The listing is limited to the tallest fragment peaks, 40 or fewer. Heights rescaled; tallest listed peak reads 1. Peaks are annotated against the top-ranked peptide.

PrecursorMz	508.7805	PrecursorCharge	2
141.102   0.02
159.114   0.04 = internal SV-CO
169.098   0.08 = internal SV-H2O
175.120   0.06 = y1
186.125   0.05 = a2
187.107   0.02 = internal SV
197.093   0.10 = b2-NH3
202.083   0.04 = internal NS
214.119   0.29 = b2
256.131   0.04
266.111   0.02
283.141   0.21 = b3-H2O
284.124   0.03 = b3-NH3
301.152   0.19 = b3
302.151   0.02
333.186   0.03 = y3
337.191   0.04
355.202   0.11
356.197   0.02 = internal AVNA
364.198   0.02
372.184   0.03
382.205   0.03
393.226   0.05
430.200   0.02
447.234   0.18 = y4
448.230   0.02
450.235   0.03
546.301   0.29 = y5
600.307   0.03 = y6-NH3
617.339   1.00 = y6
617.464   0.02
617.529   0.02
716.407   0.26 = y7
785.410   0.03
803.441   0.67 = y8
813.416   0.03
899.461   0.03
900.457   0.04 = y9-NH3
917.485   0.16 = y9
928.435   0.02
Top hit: VNSVAVNASR - 99%
PTMs: none
Bond coverage: 8 of 9

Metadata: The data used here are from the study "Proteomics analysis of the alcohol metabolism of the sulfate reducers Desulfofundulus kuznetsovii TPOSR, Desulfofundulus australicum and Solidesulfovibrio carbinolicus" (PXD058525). The sample: material: cells; genotype: wild type; treatment: electron donor: ethanol; dose: 20 mM; medium: sulfate basal medium with cobalt and vitamin B12; time: mid-exponential phase. Cleaved with trypsin. Mass spectrometer: Orbitrap Exploris 480. Fragmentation method: HCD.